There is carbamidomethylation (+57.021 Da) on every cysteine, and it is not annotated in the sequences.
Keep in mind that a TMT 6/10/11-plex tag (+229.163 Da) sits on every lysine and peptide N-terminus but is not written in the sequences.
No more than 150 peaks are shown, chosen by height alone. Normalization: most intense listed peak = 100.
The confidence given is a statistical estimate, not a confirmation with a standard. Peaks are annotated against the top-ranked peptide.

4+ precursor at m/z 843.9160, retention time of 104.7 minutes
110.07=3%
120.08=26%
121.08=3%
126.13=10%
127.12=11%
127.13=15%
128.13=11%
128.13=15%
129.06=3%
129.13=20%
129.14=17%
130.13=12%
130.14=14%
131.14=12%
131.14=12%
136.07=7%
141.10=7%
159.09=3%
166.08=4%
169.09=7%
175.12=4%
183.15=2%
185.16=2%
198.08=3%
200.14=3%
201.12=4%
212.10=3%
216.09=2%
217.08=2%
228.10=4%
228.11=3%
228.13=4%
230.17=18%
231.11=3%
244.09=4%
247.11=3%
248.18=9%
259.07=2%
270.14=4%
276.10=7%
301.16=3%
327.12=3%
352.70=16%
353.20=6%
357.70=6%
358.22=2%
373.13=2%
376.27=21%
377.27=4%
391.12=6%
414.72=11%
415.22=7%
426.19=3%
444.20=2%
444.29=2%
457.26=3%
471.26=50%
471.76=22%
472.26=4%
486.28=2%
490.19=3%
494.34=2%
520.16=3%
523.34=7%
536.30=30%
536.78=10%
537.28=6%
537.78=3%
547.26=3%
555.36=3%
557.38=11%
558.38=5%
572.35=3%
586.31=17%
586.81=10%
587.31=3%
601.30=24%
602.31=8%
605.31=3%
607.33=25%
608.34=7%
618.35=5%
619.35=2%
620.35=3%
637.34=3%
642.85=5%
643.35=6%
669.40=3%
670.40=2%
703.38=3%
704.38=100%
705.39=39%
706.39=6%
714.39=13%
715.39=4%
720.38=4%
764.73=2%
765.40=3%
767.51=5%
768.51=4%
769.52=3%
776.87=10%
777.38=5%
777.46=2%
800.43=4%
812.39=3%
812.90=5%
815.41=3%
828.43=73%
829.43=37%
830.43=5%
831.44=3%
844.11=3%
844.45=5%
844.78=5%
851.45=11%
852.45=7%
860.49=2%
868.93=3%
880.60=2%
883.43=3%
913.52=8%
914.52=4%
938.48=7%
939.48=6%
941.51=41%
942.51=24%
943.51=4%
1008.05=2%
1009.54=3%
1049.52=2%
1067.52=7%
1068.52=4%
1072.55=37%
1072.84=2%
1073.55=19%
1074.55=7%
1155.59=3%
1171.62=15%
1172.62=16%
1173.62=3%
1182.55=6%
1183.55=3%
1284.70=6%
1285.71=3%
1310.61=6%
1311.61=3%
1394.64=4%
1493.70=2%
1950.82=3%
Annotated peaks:
* 704.38 = y4
* 828.43 = b5
* 941.51 = b6
* 705.39 = y4 13C
* 1072.55 = b7
* 829.43 = b5 13C
* 536.30 = y2
* 120.08 = imm(F)
* 607.33 = y3
* 942.51 = b6 13C
* 601.30 = b3
* 376.27 = y1
* 129.13 = tag reporter
* 1073.55 = b7 13C
* 230.17 = intact tag
* 129.14 = tag reporter
* 352.70 = y4++
* 1172.62 = b8 13C
* 1171.62 = b8
* 127.13 = tag reporter
* 128.13 = tag reporter
* 130.14 = tag reporter
* 714.39 = b4
* 131.14 = tag reporter
* 130.13 = tag reporter
* 131.14 = tag reporter
* 851.45 = y5
* 128.13 = tag reporter
* 127.12 = tag reporter
* 126.13 = tag reporter
* 913.52 = a6
* 602.31 = b3 13C
* 141.10 = int. PA-CO
* 276.10 = int. M[Oxidation]Q
* 608.34 = y3 13C
* 852.45 = y5 13C
* 938.48 = y6
* 169.09 = int. PA
* 1074.55 = b7 13C2
* 1067.52 = y7
* 1284.70 = b9
* 1182.55 = y8
* 391.12 = int. M[Oxidation]QD
* 939.48 = y6 13C
* 353.20 = y4++ 13C
* 1310.61 = y9
* 706.39 = y4 13C2
* 830.43 = b5 13C2
* 943.51 = b6 13C2
* 228.13 = int. LN
* 377.27 = y1 13C
* 800.43 = a5
* 1068.52 = y7 13C
* 244.09 = int. QD
* 914.52 = a6 13C
* 715.39 = b4 13C
* 201.12 = int. TV
* 121.08 = imm(F) 13C
* 247.11 = int. VM[Oxidation]
* 831.44 = b5 13C3
* 520.16 = int. M[Oxidation]QDE
* 1285.71 = b9 13C
* 1173.62 = b8 13C2
* 1311.61 = y9 13C
* 490.19 = int. VM[Oxidation]QD
* 231.11 = int. MV
* 1183.55 = y8 13C
* 200.14 = int. LN-CO
* 486.28 = b2
* 1049.52 = y7-H2O
* 217.08 = int. ES
* 358.22 = b1
* 216.09 = int. QD-CO
* 373.13 = int. QDE
ID: QQDLNIMVLASSSTVVM[Oxidation]QDESFPACK
Confidence in the match: almost certain
Modified residues: oxidation on M17
Matched intensity: 71%
Bonds covered: 18 of 25
Source protein: Microtubule-associated protein 1B (Map1b, P14873)
Protein positions: 2436-2461
Protein's organism: Mus musculus
Observed mass: 3371.635 Da
Residues the ladder does not order: A10-M17

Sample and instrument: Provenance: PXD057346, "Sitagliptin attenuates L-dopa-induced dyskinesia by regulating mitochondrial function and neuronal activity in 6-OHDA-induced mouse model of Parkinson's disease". The sample was obtained from Mus musculus. Peptides were generated by digestion with trypsin. The instrument was Orbitrap Exploris 240, and the fragmentation method was HCD.